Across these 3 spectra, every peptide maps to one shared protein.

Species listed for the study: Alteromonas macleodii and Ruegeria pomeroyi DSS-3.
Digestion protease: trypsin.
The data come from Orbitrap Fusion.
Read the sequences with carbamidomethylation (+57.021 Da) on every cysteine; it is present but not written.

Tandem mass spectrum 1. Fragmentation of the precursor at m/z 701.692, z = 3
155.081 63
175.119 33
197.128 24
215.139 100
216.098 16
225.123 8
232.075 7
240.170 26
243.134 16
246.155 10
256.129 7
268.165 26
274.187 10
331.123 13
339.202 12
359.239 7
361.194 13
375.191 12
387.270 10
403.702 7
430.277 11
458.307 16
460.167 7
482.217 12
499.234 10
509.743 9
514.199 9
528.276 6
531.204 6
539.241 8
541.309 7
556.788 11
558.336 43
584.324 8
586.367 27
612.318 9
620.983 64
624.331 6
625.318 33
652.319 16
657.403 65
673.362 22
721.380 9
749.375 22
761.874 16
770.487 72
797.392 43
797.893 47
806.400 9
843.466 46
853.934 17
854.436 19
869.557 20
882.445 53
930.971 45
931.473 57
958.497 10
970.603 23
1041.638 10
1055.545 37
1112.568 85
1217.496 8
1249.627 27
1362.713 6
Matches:
  ELPGIACLHGPDGLDQALAR (confidence 99%)
Assignments: internal-PG (155.081) | y1 (175.119) | a2 (215.139) | b2-H2O (225.123) | internal-AC (232.075) | b2 (243.134) | y2 (246.155) | internal-LPG (268.165) | internal-PGIA (339.202) | y3 (359.239) | y4 (430.277) | internal-ACLH (482.217) | internal-PGIAC (499.234) | y10++ (528.276) | y5-NH3 (541.309) | y11++ (556.788) | y5 (558.336) | internal-PGIACL (612.318) | y18+++ (620.983) | y12++ (625.318) | y6 (673.362) | y14++ (761.874) | y15++ (797.392) | y15++ iso1 (797.893) | y8 (843.466) | y16++ (853.934) | b8 (854.436) | y17++ (882.445) | y18++ (930.971) | y18++ iso1 (931.473) | y9 (958.497) | y10 (1055.545) | y11 (1112.568) | y12 (1249.627) | y13 (1362.713)
Likely also present: TNDEAGDGTTTATVLAQAIVR (3+), giving b2 (216.098) | y2 (274.187) | b3 (331.123) | y3 (387.270) | y4 (458.307) | b4 (460.167) | b5 (531.204) | y5 (586.367) | y6 (657.403) | y7 (770.487) | y8 (869.557) | y9 (970.603) | y10 (1041.638)

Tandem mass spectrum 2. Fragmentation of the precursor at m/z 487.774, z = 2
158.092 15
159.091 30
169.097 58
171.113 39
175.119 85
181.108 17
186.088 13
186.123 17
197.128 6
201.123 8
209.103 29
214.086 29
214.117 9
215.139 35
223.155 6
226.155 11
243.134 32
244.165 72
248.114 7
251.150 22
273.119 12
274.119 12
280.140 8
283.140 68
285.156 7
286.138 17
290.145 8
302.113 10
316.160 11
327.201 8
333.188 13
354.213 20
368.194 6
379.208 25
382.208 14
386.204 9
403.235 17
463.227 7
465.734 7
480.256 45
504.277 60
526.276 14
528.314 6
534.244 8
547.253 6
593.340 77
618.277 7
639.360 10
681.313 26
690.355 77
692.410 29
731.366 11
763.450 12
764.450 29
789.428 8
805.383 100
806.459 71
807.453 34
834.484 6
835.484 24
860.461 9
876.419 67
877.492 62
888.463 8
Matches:
  PANVLFSAR (confidence 99%)
Assignments: y1-NH3 (158.092) | b2 (169.097) | y1 (175.119) | b3 (283.140) | internal-ANV (285.156) | y3-NH3 (316.160) | internal-NVL (327.201) | y3 (333.188) | a4 (354.213) | b4 (382.208) | y4-NH3 (463.227) | y4 (480.256) | y5 (593.340) | y6 (692.410) | y7-NH3 (789.428) | y8-NH3 (860.461) | y8 (877.492)
Likely also present: VADWTLDR (2+), giving b2 (171.113) | b3 (286.138) | y2 (290.145) | y4 (504.277) | y5 (690.355) | y6 (805.383) | y7 (876.419)

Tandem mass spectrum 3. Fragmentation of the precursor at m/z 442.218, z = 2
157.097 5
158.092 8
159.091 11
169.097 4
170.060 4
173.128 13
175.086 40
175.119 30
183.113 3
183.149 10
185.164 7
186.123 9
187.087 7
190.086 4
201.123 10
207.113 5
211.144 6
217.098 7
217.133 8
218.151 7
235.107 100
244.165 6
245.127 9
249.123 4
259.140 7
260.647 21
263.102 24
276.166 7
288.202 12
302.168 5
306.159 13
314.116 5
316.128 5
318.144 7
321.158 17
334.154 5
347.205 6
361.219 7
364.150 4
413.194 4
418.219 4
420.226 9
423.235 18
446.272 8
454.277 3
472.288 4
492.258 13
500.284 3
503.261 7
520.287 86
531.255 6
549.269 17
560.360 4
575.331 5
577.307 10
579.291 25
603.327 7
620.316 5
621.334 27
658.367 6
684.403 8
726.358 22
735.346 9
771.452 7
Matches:
  DFTPFTR (confidence 99%)
Assignments: y1-NH3 (158.092) | y1 (175.119) | internal-PF-CO (217.133) | a2 (235.107) | internal-PF (245.127) | internal-FT (249.123) | y2-NH3 (259.140) | y4++ (260.647) | b2 (263.102) | y2 (276.166) | y5-H2O++ (302.168) | b3 (364.150) | y3 (423.235) | y4-NH3 (503.261) | y4 (520.287) | y5-H2O (603.327) | y5 (621.334)
Likely also present: GVFSMVSR (2+), giving b2 (157.097) | y3 (361.219) | y4 (492.258) | y5 (579.291) | y6 (726.358)

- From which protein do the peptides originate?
  D-isomer specific 2-hydroxyacid dehydrogenase family protein (SPO0415, Q5LWC7, Ruegeria pomeroyi).

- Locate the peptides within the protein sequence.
  PANVLFSAR (2-10), DFTPFTR (56-62), ELPGIACLHGPDGLDQALAR (169-188).

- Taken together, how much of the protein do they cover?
  36 of 310 residues covered (12%).